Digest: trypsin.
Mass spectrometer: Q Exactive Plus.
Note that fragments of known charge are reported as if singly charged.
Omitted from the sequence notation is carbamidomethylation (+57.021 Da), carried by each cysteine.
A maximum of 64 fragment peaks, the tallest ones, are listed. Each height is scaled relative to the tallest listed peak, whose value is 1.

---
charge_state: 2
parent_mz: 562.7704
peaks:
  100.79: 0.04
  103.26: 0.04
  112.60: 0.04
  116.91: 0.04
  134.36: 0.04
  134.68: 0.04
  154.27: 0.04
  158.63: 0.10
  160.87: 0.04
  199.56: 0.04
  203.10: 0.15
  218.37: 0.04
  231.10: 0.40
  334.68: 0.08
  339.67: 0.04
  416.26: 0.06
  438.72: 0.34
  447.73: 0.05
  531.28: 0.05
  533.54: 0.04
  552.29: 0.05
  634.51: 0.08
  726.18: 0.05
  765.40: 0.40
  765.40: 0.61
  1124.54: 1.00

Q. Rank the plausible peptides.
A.
- TEEPHDAVAR	0.99

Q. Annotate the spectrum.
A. 1124.54: p; 765.40: y7; 231.10: b2; 438.72: y8-H2O^2+; 203.10: a2; 334.68: y6^2+; 416.26: y4; 531.28: y5; 447.73: y8^2+

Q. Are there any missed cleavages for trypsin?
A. No missed cleavages.

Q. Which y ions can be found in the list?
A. y4, y5, y6, y7 and y8.

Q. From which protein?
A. 2-octaprenylphenol hydroxylase (ubiI, P25535), residues 194 to 203.

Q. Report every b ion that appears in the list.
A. b2.